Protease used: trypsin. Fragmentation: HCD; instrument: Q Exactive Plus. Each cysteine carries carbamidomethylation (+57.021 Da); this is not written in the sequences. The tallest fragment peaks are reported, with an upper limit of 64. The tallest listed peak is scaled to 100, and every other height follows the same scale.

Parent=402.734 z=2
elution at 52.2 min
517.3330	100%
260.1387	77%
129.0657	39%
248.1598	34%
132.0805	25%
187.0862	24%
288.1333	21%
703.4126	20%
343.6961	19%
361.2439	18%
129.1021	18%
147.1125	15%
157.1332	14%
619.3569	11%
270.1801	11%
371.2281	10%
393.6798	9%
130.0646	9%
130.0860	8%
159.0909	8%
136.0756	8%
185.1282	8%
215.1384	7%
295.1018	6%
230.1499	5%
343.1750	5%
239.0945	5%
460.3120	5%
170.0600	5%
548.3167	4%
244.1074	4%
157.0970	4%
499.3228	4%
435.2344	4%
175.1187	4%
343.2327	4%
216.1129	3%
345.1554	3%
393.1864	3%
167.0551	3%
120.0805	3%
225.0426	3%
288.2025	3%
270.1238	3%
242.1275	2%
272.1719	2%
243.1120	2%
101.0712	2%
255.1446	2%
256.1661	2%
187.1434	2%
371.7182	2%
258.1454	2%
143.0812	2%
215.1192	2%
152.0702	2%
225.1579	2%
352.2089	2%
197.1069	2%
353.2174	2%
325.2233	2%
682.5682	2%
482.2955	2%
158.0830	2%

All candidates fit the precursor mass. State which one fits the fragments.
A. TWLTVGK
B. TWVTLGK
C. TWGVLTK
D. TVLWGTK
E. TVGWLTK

Selected: C, TWGVLTK. The b and y ions that match come to 5 for A, 5 for B, 9 for C, 4 for D and 6 for E.

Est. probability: 0.99
Explained peaks: y1 147.1125, y2 248.1598, y3 361.2439, y4 460.3120, y5 517.3330, y6 703.4126, y6²⁺ 352.2089, b2 288.1333, b3 345.1554, y1-H2O 129.1021, y1-NH3 130.0860, y2-H2O 230.1499, y3-H2O 343.2327, y5-H2O 499.3228, y6-NH3²⁺ 343.6961, b2-H2O 270.1238, a2 260.1387, int GV 157.0970, int LT-CO 187.1434, int LT 215.1384, int WG-CO 216.1129, int WG 244.1074, int GVL 270.1801, int WGV 343.1750, int GVLT 371.2281, Imm-W 159.0909